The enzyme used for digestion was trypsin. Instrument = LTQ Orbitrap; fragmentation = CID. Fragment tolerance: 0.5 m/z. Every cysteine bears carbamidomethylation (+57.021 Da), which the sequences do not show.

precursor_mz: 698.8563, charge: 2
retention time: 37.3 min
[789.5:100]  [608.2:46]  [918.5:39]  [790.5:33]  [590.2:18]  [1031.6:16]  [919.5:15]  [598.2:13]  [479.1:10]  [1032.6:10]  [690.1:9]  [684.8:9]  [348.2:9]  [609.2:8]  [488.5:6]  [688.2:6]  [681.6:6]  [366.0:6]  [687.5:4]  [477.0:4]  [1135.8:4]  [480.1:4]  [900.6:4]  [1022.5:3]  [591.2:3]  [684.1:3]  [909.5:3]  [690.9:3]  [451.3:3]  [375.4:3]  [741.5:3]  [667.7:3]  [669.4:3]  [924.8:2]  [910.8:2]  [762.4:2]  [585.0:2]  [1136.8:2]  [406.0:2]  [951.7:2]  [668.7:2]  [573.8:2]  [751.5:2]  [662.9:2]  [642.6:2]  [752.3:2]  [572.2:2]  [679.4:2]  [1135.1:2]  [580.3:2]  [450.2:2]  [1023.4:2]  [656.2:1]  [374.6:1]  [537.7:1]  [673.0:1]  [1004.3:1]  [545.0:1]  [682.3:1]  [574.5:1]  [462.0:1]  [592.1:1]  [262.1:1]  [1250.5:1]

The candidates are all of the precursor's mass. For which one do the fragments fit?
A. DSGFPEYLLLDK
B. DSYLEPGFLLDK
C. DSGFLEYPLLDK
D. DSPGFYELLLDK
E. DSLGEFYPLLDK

DSYLEPGFLLDK, listed as B. The matched b and y ions number 8 for A, 15 for B, 10 for C, 10 for D and 10 for E.

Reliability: 0.99
Assignments: 348.2 is b3-18, 366.0 is b3, 375.4 is y3, 451.3 is a4, 479.1 is b4, 480.1 is b4+i, 488.5 is y4, 590.2 is b5-18, 591.2 is b5-18+i, 598.2 is y10(2+), 608.2 is b5, 609.2 is b5+i, 687.5 is b6-18, 690.1 is parent-18(2+), 762.4 is b7, 789.5 is y7, 790.5 is y7+i, 900.6 is y8-18, 909.5 is b8, 918.5 is y8, 919.5 is y8+i, 1022.5 is b9, 1023.4 is b9+i, 1031.6 is y9, 1032.6 is y9+i, 1135.8 is b10, 1136.8 is b10+i